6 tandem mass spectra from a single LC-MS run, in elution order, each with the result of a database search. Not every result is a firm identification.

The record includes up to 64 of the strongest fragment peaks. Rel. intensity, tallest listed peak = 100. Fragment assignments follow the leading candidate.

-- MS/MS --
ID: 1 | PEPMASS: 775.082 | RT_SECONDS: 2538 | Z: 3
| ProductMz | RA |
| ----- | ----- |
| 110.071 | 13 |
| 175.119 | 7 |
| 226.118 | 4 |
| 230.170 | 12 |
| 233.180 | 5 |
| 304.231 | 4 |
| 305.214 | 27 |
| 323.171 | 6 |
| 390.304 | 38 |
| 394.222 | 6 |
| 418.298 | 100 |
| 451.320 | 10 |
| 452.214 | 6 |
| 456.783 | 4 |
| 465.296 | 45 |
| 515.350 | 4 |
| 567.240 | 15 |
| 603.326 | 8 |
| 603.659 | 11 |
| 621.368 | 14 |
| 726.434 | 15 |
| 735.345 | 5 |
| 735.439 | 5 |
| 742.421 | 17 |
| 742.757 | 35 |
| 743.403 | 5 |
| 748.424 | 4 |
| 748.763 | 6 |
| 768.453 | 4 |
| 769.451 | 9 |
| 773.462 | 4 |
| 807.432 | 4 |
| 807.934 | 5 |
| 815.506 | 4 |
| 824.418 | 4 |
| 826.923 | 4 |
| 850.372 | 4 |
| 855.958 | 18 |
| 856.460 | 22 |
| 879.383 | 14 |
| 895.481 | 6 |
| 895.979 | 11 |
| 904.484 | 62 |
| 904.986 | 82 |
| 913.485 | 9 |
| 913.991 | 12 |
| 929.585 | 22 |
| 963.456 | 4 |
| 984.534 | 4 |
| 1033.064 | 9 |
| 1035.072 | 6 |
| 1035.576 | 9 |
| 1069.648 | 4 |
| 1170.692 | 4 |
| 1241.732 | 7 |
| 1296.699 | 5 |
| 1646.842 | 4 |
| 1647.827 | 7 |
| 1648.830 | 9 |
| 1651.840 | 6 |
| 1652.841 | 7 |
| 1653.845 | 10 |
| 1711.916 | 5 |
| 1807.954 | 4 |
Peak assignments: 451.320: y1 +K(+304.21) | 929.585: y5 | 465.296: y5^2+ | 418.298: b1 +(+304.21)-L | 515.350: b2 +P | 984.534: b6 | 815.506: y4-NH3 | 456.783: y5-NH3^2+ | 1069.648: y7-H3PO4 | 1170.692: y8-H3PO4 | 1241.732: y9-H3PO4 | 621.368: y9-H3PO4^2+ | 743.403: y11-H3PO4^2+ | 807.432: y12-H3PO4^2+ | 855.958: y13-H3PO4^2+ | 1807.954: y14-H3PO4 | 904.484: y14-H3PO4^2+ | 390.304: a1 | 742.421: p-H3PO4^3+ | 226.118: internal-PQ | 323.171: internal-PPQ | 452.214: internal-PPQE | 567.240: internal-PPQED | 305.214: whole tag | 742.757: p-H3PO4^3+ isotope | 807.934: y12-H3PO4^2+ isotope | 856.460: y13-H3PO4^2+ isotope | 904.986: y14-H3PO4^2+ isotope
Best candidate: (+304.21)-LPPQEDATAS(+79.97)PPRQK(+304.21) (confidence 95%); alternatively (+304.21)-LPPQEDAT(+79.97)ASPPRQK(+304.21) (confidence 5%)
From protein: Serine/arginine repetitive matrix protein 2 (SRRM2, Q9UQ35); Species: Homo sapiens; Precursor neutral mass: 2322.224 Da

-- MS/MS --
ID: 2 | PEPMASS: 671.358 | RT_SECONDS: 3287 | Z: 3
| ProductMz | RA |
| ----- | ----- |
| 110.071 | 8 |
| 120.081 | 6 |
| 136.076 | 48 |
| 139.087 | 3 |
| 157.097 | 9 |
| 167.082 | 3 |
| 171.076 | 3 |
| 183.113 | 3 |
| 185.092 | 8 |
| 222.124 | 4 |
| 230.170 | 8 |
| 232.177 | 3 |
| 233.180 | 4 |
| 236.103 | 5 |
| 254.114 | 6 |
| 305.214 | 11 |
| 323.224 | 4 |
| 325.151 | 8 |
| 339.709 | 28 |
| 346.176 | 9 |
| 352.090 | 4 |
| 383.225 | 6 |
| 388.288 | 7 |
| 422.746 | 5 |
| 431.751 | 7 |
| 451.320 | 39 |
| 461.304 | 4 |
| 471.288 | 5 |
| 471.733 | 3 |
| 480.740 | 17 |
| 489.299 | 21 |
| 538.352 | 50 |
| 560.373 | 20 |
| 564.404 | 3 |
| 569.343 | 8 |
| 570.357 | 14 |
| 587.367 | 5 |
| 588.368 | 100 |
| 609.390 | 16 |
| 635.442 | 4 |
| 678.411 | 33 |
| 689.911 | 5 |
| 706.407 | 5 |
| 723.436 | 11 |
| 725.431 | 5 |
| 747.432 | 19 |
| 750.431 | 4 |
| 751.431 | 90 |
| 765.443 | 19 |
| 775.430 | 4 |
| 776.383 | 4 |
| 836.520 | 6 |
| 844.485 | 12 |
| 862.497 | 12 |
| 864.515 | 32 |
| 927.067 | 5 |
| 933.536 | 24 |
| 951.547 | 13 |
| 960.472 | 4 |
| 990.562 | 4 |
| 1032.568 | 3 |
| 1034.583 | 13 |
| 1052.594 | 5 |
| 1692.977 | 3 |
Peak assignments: 451.320: y1 +K(+304.21) | 538.352: y2 +S | 609.390: y3 +A | 776.383: y4 +S(+79.97) | 960.472: y6 +PS | 480.740: y6^2+ | 489.299: b2 +(+304.21)-PS | 588.368: b3 +V | 751.431: b4 +Y | 864.515: b5 +L | 951.547: b6 +S | 1052.594: b7 +T | 678.411: y4-H3PO4 | 339.709: y4-H3PO4^2+ | 765.443: y5-H3PO4 | 383.225: y5-H3PO4^2+ | 862.497: y6-H3PO4 | 431.751: y6-H3PO4^2+ | 471.733: y6-H2O^2+ | 471.288: b2-H2O | 570.357: b3-H2O | 933.536: b6-H2O | 1034.583: b7-H2O | 461.304: a2 | 560.373: a3 | 723.436: a4 | 836.520: a5 | 157.097: internal-PS-CO | 167.082: internal-PS-H2O | 185.092: internal-PS | 352.090: internal-PSS(+79.97) | 136.076: imm. Y | 305.214: whole tag
Best candidate: (+304.21)-PSVYLSTPSS(+79.97)ASK(+304.21) (confidence 98%)
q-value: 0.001; From protein: CD2-associated protein (CD2AP, Q9Y5K6); Species: Homo sapiens; Precursor neutral mass: 2011.052 Da

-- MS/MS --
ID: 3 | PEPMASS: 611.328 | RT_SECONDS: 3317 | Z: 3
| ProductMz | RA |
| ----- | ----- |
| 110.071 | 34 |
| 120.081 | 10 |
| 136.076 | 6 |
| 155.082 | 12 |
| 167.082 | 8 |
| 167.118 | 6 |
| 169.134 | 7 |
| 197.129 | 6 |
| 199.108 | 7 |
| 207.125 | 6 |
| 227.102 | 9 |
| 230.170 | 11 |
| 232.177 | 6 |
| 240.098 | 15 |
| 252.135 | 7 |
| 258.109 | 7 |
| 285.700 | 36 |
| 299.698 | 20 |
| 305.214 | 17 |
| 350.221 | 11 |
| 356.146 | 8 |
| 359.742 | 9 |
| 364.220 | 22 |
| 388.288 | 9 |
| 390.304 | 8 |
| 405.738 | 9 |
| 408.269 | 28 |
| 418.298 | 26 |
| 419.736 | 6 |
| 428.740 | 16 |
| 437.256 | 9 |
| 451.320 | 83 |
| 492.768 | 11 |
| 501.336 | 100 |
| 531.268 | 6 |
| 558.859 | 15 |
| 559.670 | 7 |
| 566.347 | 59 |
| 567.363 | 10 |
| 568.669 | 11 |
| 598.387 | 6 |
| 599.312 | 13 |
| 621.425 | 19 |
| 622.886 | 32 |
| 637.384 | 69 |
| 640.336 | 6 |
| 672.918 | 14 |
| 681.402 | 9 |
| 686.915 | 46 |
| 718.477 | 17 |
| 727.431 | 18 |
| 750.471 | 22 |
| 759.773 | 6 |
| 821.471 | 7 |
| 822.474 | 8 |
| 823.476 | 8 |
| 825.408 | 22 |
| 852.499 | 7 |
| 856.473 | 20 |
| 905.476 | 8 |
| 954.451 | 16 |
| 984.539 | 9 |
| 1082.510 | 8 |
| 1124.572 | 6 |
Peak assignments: 501.336: b2 +(+304.21)-VP | 598.387: b3 +P | 727.431: b4 +E | 856.473: b5 +E | 110.071: imm. H | 305.214: whole tag
Best candidate: (+304.21)-VPPEENQRHHQR isolated at M+1 (confidence 35%); alternatively something else (confidence 65%)
Precursor neutral mass: 1830.962 Da (M+1 peak)

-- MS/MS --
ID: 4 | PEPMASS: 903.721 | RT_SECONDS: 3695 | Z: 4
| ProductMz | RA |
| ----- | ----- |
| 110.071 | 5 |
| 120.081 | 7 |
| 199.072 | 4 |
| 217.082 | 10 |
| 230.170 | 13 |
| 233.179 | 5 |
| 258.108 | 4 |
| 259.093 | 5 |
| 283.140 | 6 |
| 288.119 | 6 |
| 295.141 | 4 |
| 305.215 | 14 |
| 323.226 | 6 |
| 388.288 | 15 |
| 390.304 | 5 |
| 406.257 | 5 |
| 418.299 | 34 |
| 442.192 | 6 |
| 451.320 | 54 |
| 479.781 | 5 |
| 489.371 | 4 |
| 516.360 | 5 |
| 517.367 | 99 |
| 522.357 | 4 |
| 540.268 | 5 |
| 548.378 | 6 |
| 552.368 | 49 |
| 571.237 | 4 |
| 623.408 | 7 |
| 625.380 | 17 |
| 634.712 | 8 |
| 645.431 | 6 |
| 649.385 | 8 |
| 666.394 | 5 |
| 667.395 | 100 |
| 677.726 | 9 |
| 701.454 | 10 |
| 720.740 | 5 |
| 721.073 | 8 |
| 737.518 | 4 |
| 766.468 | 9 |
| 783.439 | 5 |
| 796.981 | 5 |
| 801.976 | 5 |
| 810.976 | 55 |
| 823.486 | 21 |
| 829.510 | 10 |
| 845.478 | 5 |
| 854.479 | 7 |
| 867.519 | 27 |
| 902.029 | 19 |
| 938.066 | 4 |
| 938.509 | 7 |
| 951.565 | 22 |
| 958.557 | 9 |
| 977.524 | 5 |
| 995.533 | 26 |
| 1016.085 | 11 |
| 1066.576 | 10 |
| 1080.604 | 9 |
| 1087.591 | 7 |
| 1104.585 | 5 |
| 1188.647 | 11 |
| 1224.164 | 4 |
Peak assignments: 451.320: y1 +K(+304.21) | 552.368: y2 +T | 667.395: y3 +D | 766.468: y4 +V | 823.486: y5 +G | 938.509: y6 +D | 995.533: y7 +G | 1066.576: y8 +A | 418.299: b1 +(+304.21)-L | 517.367: b2 +V | 701.454: b4 +PS | 829.510: b5 +Q | 958.557: b6 +E | 1087.591: b7 +E | 1188.647: b8 +T | 810.976: b9^2+ +K(+304.21) | 867.519: b10^2+ +L | 649.385: y3-H2O | 977.524: y7-H2O | 801.976: b9-H2O^2+ | 902.029: b11-H3PO4^2+ | 951.565: b12-H3PO4^2+ | 1016.085: b13-H3PO4^2+ | 1080.604: b14-H3PO4^2+ | 1224.164: b17-H3PO4^2+ | 390.304: a1 | 489.371: a2 | 199.072: internal-ES-H2O | 217.082: internal-ES | 258.108: internal-QE | 259.093: internal-EE | 288.119: internal-SEA | 442.192: internal-PSQE | 571.237: internal-PSQEE | 305.215: whole tag
Best candidate: (+304.21)-LVPSQEETK(+304.21)LS(+79.97)VEESEAAGDGVDTK(+304.21) isolated at M+1 (confidence 98%)
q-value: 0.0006; From protein: Nuclear autoantigenic sperm protein (NASP, P49321); Species: Homo sapiens; Precursor neutral mass: 3610.855 Da (M+1 peak)

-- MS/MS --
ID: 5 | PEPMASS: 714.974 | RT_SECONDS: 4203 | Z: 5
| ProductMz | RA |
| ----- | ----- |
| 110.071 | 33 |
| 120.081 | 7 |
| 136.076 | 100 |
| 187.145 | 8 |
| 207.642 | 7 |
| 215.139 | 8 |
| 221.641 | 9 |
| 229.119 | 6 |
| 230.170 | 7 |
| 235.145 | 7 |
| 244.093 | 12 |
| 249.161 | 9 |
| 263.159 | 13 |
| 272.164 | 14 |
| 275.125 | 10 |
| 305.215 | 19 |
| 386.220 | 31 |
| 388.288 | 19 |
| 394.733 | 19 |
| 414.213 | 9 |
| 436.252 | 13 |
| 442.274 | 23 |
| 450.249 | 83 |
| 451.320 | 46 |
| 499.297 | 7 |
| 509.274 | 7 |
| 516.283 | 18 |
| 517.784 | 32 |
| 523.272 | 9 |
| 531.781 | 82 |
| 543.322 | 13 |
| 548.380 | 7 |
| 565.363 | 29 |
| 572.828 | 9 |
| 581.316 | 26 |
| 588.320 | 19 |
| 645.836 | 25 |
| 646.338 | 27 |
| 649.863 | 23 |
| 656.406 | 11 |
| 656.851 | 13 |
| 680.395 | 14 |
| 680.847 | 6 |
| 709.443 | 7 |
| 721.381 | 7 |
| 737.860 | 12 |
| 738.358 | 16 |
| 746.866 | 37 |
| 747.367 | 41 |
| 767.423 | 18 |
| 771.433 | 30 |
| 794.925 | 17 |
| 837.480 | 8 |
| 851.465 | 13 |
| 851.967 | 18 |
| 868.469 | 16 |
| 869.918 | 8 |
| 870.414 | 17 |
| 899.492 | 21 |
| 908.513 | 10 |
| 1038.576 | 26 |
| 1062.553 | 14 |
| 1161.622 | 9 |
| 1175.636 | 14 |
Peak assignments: 451.320: y1 +K(+304.21) | 565.363: y2 +N | 680.395: y3 +D | 767.423: y4 +S | 868.469: y5 +T | 1038.576: y7 +GL | 1175.636: y8 +H | 588.320: y8^2+ | 656.851: y9^2+ +H | 794.925: y11^2+ +YL | 851.465: y12^2+ +L | 442.274: b1 +(+304.21)-H | 221.641: b1^2+ | 543.322: b2 +T | 272.164: b2^2+ | 656.406: b3 +L | 771.433: b4 +D | 386.220: b4^2+ | 899.492: b5 +Q | 450.249: b5^2+ | 1062.553: b6 +Y | 531.781: b6^2+ | 1161.622: b7 +V | 581.316: b7^2+ | 645.836: b8^2+ +E | 746.866: b10^2+ +SD | 263.159: b2-H2O^2+ | 523.272: b6-NH3^2+ | 737.860: b10-H2O^2+ | 738.358: b10-NH3^2+ | 869.918: b12-H2O^2+ | 870.414: b12-NH3^2+ | 187.145: internal-TL-CO | 215.139: internal-TL | 229.119: internal-LD | 244.093: internal-DQ | 275.125: internal-HH | 414.213: internal-YLH | 110.071: imm. H | 136.076: imm. Y | 305.215: whole tag | 646.338: b8^2+ isotope | 747.367: b10^2+ isotope | 851.967: y12^2+ isotope
Best candidate: (+304.21)-HTLDQYVESDYTLLYLHHGLTSDNK(+304.21) (confidence 99%)
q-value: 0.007; From protein: Rho GTPase-activating protein 1 (ARHGAP1, Q07960); Species: Homo sapiens; Precursor neutral mass: 3569.834 Da

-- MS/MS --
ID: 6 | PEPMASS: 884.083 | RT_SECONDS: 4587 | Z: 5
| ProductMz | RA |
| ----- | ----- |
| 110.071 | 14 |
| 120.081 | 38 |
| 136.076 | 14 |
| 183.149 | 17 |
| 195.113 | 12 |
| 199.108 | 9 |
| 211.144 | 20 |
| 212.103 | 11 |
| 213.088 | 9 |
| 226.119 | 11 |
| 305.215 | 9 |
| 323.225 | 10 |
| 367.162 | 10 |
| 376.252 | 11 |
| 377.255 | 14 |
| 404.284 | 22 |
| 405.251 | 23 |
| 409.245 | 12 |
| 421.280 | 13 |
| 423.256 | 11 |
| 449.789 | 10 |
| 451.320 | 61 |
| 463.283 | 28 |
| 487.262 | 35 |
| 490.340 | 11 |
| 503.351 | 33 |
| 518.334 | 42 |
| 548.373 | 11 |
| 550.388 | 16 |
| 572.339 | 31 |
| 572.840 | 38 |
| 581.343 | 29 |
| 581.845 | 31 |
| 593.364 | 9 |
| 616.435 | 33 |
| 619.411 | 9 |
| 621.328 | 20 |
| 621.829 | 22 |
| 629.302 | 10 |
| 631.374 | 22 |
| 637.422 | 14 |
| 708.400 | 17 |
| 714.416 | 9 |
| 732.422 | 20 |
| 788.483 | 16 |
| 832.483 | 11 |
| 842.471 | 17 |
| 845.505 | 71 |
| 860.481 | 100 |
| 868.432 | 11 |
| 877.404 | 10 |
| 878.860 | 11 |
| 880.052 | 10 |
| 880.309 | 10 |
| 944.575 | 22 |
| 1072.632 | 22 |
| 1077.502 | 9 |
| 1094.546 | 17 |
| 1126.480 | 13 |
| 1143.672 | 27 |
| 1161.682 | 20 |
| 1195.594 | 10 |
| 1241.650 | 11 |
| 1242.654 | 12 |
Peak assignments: 451.320: y1 +K(+304.21) | 550.388: y2 +V | 637.422: y3 +S | 1241.650: y9 | 621.328: y9^2+ | 376.252: b1 +(+304.21)-A | 463.283: b2 +S | 631.374: b4 +PA | 732.422: b5 +T | 860.481: b6 +Q | 619.411: y3-H2O | 1143.672: y9-H3PO4 | 572.339: y9-H3PO4^2+ | 714.416: b5-H2O | 842.471: b6-H2O | 832.483: a6 | 212.103: internal-GGP | 226.119: internal-GPA | 405.251: internal-PPPL | 409.245: internal-PTPL | 421.280: internal-PPLL | 518.334: internal-PPPLL | 305.215: whole tag | 572.840: y9-H3PO4^2+ isotope | 621.829: y9^2+ isotope | 1242.654: y9 isotope
Best candidate: (+304.21)-ASPATQPPPLLPPSATGPDATVGGPAPTPLLPPSAT(+79.97)ASVK(+304.21) isolated at M+1 (confidence 25%); alternatively (+304.21)-ASPATQPPPLLPPSATGPDATVGGPAPTPLLPPS(+79.97)ATASVK(+304.21) isolated at M+1 (confidence 20%); alternatively (+304.21)-ASPATQPPPLLPPSATGPDATVGGPAPTPLLPPSATAS(+79.97)VK(+304.21) isolated at M+1 (confidence 5%); alternatively something else (confidence 50%)
Precursor neutral mass: 4415.379 Da (M+1 peak)

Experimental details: The sample comes from Homo sapiens. The study asks how 3D spheroid culture, which mimics malignant peritoneal effusion, changes the proteome and phosphoproteome of high grade endometrial carcinoma cells, and whether the kinase MAPK14 (p38a) is needed for these changes. Wild type and MAPK14 knockout HEC-50B cells were grown as 2D monolayers or 3D spheroids for 12 days in biological triplicate, then TMTpro 16plex labelled and pooled. These runs are the phosphopeptide-enriched fractions of the pooled plex. Sample conditions: strain: HEC-50B; material: cells; time: 12 days culture; extract: phosphopeptides (Fe-NTA enrichment); mixed conditions: wild type and MAPK14 knockout, 2D monolayer and 3D spheroid; fraction: 2. Digestion of the proteins employed trypsin. Which instrument and fragmentation? Orbitrap Exploris 480 and HCD.